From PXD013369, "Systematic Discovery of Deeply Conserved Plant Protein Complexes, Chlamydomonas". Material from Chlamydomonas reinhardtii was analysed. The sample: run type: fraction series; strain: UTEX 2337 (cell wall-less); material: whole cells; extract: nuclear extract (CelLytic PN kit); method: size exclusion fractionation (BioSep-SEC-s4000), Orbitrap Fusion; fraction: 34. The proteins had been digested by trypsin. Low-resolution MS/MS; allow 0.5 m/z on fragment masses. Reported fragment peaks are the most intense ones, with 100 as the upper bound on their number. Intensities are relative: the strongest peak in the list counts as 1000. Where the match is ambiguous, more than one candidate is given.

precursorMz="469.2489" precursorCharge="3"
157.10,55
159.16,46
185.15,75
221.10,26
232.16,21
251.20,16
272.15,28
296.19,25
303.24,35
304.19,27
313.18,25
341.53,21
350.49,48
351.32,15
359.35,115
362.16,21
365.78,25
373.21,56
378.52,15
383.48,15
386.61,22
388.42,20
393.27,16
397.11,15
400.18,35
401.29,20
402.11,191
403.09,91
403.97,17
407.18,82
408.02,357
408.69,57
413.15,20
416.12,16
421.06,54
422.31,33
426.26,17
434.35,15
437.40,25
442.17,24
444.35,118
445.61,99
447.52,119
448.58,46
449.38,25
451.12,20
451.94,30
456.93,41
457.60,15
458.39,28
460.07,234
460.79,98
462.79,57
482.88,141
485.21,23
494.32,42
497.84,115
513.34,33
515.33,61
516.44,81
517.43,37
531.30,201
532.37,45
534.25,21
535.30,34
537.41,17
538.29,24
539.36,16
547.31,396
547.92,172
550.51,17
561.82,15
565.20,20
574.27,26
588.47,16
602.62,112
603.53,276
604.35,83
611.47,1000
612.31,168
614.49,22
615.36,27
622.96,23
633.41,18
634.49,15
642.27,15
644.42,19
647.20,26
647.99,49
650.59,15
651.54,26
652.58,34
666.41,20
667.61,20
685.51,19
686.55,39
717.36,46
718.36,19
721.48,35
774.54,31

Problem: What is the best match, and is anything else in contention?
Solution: ALQEAYDQALKR, very strong, 99%

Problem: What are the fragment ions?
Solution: 185.15 -> b2; 303.24 -> y2; 313.18 -> b3; 408.02 -> y10+++; 442.17 -> b4; 445.61 -> y11+++; 447.52 -> y7++; 460.07 -> b8++; 482.88 -> y8++; 513.34 -> b5; 547.31 -> y9++; 611.47 -> y10++; 615.36 -> y5

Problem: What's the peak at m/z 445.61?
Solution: m/z 445.61 is assigned as y11+++, that is, the last 11 residues (LQEAYDQALKR), charge 3+.

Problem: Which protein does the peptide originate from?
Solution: Wbp11/ELF5/Saf1 N-terminal domain-containing protein (CHLRE_07g348700v5, A0A2K3DL45), residues 74 to 85.

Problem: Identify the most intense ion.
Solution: m/z 611.47 is labelled y10++, which refers to the last 10 residues (QEAYDQALKR), charge 2+.

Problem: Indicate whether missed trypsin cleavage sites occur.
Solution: No cut occurred after K11, so the count is 1.